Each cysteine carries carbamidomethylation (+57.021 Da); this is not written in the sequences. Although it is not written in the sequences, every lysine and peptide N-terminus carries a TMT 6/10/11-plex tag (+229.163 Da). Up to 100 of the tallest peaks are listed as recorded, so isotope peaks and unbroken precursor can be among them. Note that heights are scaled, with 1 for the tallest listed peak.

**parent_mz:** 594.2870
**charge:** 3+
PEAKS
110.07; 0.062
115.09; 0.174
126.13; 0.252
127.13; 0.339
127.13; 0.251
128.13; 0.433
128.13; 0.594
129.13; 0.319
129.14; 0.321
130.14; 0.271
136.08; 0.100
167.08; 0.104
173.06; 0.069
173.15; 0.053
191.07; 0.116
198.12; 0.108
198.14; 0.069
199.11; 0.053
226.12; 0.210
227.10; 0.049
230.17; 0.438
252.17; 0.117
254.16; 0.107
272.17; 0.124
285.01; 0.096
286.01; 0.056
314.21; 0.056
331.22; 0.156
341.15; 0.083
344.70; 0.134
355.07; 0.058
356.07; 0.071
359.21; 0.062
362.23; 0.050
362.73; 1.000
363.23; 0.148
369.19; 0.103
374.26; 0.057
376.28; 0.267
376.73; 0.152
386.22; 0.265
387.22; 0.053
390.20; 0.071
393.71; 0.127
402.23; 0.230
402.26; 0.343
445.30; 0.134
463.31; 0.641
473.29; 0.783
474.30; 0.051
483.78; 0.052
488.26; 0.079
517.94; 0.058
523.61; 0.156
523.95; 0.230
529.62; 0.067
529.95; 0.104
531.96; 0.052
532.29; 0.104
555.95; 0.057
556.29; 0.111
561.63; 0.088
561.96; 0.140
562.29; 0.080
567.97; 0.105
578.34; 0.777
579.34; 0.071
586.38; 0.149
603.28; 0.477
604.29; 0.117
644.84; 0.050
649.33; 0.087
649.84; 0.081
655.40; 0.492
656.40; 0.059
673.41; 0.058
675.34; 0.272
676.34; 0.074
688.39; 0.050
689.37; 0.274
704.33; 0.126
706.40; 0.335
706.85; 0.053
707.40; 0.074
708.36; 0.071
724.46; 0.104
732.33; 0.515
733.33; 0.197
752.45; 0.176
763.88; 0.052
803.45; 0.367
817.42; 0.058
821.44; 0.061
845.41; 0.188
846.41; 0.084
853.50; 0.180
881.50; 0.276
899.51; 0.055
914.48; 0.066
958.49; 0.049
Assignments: no ion series assigned
Best hit: unknown

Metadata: The sample was obtained from Mus musculus. The sample: strain: C57BL/6J; material: pancreatic islets. Fragment tolerance: 0.5 m/z.